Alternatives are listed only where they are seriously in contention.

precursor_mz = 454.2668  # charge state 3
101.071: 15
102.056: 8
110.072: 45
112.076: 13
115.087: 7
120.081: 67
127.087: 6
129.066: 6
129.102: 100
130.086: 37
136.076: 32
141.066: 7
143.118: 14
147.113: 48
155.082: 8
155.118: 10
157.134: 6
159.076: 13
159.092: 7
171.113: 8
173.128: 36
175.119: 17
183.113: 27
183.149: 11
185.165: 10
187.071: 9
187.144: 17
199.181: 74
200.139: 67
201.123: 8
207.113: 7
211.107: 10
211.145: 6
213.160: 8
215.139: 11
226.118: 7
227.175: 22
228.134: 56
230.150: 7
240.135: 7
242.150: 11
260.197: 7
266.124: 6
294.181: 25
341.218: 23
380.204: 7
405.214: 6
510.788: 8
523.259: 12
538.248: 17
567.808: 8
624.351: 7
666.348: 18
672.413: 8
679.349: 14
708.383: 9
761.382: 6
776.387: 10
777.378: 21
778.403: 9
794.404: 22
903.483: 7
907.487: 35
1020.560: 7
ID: LLNLLQKDEFK (0.99)
PTMs: none | Theoretical neutral mass: 1359.7762 Da | Backbone bonds with an ion: 9 of 10 | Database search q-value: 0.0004
Assigned peaks:
101.071: 15 [imm Q]
102.056: 8 [imm E]
110.072: 45 [unassigned]
112.076: 13 [unassigned]
115.087: 7 [unassigned]
120.081: 67 [imm F]
127.087: 6 [unassigned]
129.066: 6 [unassigned]
129.102: 100 [y1-H2O]
130.086: 37 [y1-NH3]
136.076: 32 [unassigned]
141.066: 7 [unassigned]
143.118: 14 [unassigned]
147.113: 48 [y1]
155.082: 8 [unassigned]
155.118: 10 [unassigned]
157.134: 6 [unassigned]
159.076: 13 [unassigned]
159.092: 7 [unassigned]
171.113: 8 [unassigned]
173.128: 36 [unassigned]
175.119: 17 [unassigned]
183.113: 27 [unassigned]
183.149: 11 [unassigned]
185.165: 10 [unassigned]
187.071: 9 [unassigned]
187.144: 17 [unassigned]
199.181: 74 [a2]
200.139: 67 [unassigned]
201.123: 8 [unassigned]
207.113: 7 [unassigned]
211.107: 10 [unassigned]
211.145: 6 [unassigned]
213.160: 8 [unassigned]
215.139: 11 [unassigned]
226.118: 7 [unassigned]
227.175: 22 [b2]
228.134: 56 [unassigned]
230.150: 7 [unassigned]
240.135: 7 [unassigned]
242.150: 11 [unassigned]
260.197: 7 [unassigned]
266.124: 6 [unassigned]
294.181: 25 [y2]
341.218: 23 [b3]
380.204: 7 [unassigned]
405.214: 6 [y3-H2O]
510.788: 8 [y8^2]
523.259: 12 [unassigned]
538.248: 17 [y4]
567.808: 8 [y9^2]
624.351: 7 [y10^2]
666.348: 18 [y5]
672.413: 8 [unassigned]
679.349: 14 [unassigned]
708.383: 9 [unassigned]
761.382: 6 [unassigned]
776.387: 10 [y6-H2O]
777.378: 21 [y6-NH3]
778.403: 9 [unassigned]
794.404: 22 [y6]
903.483: 7 [unassigned]
907.487: 35 [y7]
1020.560: 7 [y8]

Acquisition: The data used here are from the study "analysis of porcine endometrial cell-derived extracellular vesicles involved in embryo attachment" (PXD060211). Sample origin: Sus scrofa domesticus. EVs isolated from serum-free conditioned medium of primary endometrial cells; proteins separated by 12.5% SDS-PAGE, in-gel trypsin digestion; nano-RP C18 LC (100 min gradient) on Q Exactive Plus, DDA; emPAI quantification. Sample conditions: strain: primary endometrial cells; material: extracellular vesicles from cell culture medium; medium: DMEM without fetal bovine serum. Protease for the digest: trypsin.